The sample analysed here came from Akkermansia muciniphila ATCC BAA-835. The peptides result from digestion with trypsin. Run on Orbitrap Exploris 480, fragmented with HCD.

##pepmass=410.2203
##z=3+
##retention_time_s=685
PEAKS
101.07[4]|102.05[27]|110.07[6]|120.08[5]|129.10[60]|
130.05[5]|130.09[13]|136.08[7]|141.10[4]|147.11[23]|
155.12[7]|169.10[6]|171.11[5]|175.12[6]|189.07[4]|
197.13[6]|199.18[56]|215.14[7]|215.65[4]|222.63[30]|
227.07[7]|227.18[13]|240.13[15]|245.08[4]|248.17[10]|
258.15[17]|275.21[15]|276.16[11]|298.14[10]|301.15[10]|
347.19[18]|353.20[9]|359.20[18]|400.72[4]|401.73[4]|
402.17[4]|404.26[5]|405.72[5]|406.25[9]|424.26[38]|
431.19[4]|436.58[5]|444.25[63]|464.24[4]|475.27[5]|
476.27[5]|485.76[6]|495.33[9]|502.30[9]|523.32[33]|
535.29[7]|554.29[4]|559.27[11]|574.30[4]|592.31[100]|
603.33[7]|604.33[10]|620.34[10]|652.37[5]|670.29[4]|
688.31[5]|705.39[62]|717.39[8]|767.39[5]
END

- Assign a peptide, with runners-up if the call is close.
  ELKAVEDPAEK (prob. 99%)

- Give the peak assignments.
  102.05 -> a1; 129.10 -> y1-H2O; 130.09 -> y1-NH3; 147.11 -> y1; 215.14 -> a2; 222.63 -> y4^2+; 258.15 -> y2-H2O; 276.16 -> y2; 298.14 -> internal PAE; 347.19 -> y3; 424.26 -> b4-H2O; 444.25 -> y4; 523.32 -> b5-H2O; 559.27 -> y5; 652.37 -> b6-H2O; 767.39 -> b7-H2O

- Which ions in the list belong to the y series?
  y1, y2, y3, y4 and y5.

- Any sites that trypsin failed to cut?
  1 in total, after K3.

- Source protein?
  Carboxyl transferase (Amuc_0201, B2UM96), residues 447 to 457.